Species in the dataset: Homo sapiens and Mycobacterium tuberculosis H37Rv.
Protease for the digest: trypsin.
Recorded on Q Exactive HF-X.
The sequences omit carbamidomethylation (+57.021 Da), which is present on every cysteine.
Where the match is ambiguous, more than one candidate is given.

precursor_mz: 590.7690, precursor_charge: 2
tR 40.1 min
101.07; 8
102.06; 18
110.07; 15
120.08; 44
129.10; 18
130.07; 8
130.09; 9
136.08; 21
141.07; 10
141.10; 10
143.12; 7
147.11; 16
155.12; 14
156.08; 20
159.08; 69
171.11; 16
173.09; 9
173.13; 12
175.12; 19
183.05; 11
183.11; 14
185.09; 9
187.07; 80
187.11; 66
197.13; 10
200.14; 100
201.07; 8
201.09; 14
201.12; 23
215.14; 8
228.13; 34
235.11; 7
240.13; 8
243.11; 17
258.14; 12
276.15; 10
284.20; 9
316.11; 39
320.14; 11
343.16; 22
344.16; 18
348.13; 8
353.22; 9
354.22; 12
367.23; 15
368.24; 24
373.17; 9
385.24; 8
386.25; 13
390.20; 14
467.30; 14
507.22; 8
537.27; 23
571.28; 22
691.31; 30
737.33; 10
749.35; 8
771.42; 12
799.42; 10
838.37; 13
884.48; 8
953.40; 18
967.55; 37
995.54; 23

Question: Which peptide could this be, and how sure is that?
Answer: NIDFPSYTSH (99%)

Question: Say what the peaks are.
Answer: 110.07 = H immonium; 120.08 = F immonium; 136.08 = Y immonium; 156.08 = y1; 200.14 = a2; 228.13 = b2; 243.11 = y2; 343.16 = b3; 344.16 = y3; 507.22 = y4; 691.31 = y6; 838.37 = y7; 953.40 = y8

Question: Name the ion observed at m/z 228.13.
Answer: At m/z 228.13 the ion is b2, which denotes the first 2 residues (NI), charge 1+.